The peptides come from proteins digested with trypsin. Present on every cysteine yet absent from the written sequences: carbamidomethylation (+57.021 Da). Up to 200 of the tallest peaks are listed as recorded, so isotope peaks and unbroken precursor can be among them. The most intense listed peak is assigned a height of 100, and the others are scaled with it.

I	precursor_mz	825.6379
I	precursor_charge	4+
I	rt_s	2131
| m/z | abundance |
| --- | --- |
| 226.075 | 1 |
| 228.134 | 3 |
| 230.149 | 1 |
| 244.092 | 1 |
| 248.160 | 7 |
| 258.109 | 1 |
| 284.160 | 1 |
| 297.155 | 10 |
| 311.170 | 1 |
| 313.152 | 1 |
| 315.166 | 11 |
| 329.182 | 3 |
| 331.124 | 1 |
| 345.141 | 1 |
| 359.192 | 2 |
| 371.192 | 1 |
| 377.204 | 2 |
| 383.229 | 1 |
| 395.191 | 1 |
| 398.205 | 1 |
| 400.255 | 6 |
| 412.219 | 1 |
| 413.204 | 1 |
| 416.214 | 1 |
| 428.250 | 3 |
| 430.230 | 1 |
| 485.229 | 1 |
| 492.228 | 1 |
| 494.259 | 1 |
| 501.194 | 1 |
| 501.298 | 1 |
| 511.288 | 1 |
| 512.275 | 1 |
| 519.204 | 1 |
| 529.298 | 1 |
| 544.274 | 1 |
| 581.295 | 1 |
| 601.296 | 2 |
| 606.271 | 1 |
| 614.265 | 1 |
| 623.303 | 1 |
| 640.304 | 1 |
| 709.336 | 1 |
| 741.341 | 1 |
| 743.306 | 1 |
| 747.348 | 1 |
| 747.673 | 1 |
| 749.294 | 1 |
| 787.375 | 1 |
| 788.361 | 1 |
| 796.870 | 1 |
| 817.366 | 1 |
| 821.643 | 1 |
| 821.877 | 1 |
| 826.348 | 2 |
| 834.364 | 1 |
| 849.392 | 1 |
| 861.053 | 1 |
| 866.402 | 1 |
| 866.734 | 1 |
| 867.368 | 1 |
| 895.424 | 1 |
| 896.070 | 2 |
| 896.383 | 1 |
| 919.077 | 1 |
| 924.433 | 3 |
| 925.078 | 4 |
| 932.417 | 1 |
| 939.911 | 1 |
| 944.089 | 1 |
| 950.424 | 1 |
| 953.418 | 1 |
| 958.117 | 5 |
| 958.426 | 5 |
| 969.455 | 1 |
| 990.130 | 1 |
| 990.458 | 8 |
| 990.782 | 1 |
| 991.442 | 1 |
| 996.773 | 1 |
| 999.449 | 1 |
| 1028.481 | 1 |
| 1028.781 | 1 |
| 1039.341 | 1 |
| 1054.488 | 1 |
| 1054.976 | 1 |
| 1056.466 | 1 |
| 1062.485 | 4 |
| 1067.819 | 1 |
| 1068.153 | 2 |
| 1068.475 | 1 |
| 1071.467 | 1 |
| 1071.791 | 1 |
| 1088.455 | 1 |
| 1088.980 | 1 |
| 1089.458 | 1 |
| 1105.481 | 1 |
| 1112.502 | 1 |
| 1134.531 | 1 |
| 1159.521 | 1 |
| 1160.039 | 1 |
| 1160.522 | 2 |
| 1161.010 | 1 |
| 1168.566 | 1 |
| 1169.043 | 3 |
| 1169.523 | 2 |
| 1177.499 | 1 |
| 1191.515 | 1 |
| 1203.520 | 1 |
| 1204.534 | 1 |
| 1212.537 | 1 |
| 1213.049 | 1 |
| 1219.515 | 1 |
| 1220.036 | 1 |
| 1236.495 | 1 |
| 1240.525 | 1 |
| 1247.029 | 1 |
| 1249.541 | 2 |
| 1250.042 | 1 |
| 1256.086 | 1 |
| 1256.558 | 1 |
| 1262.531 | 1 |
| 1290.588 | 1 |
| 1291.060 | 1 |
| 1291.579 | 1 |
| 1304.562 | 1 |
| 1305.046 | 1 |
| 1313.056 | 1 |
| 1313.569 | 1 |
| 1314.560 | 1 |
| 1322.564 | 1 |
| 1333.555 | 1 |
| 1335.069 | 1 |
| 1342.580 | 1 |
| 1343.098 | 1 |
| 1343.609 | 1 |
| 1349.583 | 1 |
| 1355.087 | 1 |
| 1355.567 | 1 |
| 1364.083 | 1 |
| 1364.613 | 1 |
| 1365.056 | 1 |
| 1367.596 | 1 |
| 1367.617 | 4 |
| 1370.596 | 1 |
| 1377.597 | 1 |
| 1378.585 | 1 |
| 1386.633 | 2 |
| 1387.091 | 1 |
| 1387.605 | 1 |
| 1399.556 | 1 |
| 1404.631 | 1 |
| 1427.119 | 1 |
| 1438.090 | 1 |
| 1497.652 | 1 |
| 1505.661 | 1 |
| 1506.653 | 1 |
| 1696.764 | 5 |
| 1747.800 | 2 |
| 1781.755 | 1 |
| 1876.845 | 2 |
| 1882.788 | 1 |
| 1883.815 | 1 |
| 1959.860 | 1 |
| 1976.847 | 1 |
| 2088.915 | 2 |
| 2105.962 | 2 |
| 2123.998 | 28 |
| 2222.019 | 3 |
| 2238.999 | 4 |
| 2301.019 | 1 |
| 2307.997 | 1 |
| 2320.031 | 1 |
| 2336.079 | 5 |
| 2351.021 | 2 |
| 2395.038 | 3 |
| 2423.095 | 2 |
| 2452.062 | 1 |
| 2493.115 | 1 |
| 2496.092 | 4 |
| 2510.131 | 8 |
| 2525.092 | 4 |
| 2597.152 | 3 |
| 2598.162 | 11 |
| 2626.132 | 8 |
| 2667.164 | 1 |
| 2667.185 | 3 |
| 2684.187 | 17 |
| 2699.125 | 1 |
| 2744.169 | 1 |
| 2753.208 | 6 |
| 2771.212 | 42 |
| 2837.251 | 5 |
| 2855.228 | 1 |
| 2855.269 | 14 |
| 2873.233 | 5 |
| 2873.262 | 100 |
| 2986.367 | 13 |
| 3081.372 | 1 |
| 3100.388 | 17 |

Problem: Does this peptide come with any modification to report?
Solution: Yes. To report: deamidation on N12.

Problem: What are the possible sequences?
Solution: VTNITSSSSSPN(+0.98)GRVDTVEYVDRNNNDETK
Conf.: fairly confident, 95%

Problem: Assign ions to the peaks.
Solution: 248.160 = y2 +TK; 377.204 = y3 +E; 492.228 = y4 +D; 606.271 = y5 +N; 834.364 = y7 +NN; 990.458 = y8 +R; 1105.481 = y9 +D; 1204.534 = y10 +V; 1367.617 = y11 +Y; 1696.764 = y14 +TVE; 2123.998 = y18; 1062.485 = y18 2+; 2238.999 = y19 +N(+0.98); 2336.079 = y20 +P; 2423.095 = y21 +S; 2510.131 = y22 +S; 2597.152 = y23 +S; 866.402 = y23 3+; 2684.187 = y24 +S; 1342.580 = y24 2+; 2771.212 = y25 +S; 924.433 = y25 3+; 958.117 = y26 3+ +T; 315.166 = b3 +VTN; 428.250 = b4 +I; 529.298 = b5 +T; 1290.588 = b24 2+; 1404.631 = b26 2+ +NN; 230.149 = y2-H2O; 359.192 = y3-H2O; 1088.455 = y9-NH3; 1349.583 = y11-H2O; 2105.962 = y18-H2O; 2222.019 = y19-NH3; 1160.039 = y20-NH3 2+; 1203.520 = y21-NH3 2+; 2493.115 = y22-NH3; 2667.185 = y24-NH3; 2753.208 = y25-H2O; 1377.597 = y25-NH3 2+; 2855.269 = y26-NH3; 3081.372 = y28-H2O; 297.155 = b3-H2O; 511.288 = b5-H2O; 512.275 = b5-NH3; 1159.521 = b12-NH3; 400.255 = a4; 228.134 = int NI; 311.170 = int TNI-H2O; 329.182 = int TNI; 416.214 = int NITS; 430.230 = int TNIT; 640.304 = int PN(+0.98)GRVD; 866.734 = y23 3+ 13C; 1089.458 = y9-NH3 13C